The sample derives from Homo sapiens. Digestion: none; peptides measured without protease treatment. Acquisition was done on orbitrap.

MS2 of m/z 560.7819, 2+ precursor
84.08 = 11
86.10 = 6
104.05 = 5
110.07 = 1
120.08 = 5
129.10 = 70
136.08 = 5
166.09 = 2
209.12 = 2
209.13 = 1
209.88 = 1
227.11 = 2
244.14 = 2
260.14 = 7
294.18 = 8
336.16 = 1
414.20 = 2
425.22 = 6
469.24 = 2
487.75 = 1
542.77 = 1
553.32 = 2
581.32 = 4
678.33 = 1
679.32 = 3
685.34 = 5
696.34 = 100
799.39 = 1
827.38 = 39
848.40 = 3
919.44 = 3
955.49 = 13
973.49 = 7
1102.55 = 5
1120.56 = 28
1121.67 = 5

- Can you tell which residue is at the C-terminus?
  Phenylalanine, symbol F.

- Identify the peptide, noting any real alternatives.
  SRHSLDMKF
Posterior probability: 0.99
Alternatives: none close

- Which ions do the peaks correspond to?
  84.08 is imm. K-NH3; 86.10 is imm. L/I; 104.05 is imm. M; 110.07 is imm. H; 120.08 is imm. F; 166.09 is y1; 227.11 is b2-NH3; 244.14 is b2; 260.14 is int MK; 294.18 is y2; 414.20 is b7++; 425.22 is y3; 469.24 is b8-H2O++; 553.32 is a5; 581.32 is b5; 678.33 is b6-H2O; 679.32 is b6-NH3; 696.34 is b6; 799.39 is a7; 827.38 is b7; 955.49 is b8; 1120.56 is prec